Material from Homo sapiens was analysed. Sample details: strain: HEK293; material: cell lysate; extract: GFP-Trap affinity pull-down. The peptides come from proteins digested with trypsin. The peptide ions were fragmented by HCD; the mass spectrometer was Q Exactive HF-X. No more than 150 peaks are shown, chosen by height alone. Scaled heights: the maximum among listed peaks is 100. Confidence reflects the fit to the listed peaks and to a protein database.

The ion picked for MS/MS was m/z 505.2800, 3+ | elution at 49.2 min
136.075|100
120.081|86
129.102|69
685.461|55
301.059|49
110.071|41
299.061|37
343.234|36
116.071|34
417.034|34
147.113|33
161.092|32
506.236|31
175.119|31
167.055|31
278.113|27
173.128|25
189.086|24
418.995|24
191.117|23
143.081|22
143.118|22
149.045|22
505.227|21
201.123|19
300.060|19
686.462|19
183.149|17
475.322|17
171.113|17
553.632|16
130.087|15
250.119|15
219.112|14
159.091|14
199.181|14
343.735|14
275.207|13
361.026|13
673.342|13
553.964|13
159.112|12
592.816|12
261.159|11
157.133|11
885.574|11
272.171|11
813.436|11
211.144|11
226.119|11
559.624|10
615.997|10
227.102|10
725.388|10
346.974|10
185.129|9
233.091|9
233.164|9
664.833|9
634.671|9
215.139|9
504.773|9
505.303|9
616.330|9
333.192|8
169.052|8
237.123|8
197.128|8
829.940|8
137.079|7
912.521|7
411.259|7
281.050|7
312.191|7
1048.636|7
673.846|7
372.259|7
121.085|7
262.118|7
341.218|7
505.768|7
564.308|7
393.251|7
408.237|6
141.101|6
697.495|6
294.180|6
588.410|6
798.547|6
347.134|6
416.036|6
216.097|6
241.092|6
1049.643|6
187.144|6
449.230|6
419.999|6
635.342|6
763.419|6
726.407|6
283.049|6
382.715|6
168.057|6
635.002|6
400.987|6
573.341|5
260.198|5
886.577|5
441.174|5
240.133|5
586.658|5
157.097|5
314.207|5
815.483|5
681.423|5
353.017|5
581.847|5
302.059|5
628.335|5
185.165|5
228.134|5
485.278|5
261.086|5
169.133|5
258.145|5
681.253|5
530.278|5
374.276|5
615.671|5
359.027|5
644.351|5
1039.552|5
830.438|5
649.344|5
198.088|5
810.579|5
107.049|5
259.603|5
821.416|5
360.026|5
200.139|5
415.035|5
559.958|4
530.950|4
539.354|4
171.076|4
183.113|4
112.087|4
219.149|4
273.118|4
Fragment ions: {"129.102": "y1-H2O", "130.087": "y1-NH3", "136.075": "Imm-Y", "137.079": "Imm-Y 13C", "147.113": "y1", "161.092": "a2", "171.076": "b2-H2O", "189.086": "b2", "275.207": "y2", "294.180": "internal PIT-H2O", "312.191": "internal PIT", "314.207": "internal ITV", "343.234": "y6 2+", "343.735": "y6 2+ 13C", "374.276": "y3", "411.259": "internal SLPI", "441.174": "internal YNY", "475.322": "y4", "539.354": "internal PITVK", "581.847": "y10 2+", "588.410": "y5", "685.461": "y6", "686.462": "y6 13C", "798.547": "y7", "885.574": "y8", "886.577": "y8 13C", "1048.636": "y9", "1049.643": "y9 13C"}
Call: STYNYSLPITVKK
Conf.: 99%
PTMs: none
Elemental formula: C70H112N16O21
Explained intensity: 28%
From protein: General transcription factor 3C polypeptide 5 (GTF3C5, Q9Y5Q8)
Location: 343-355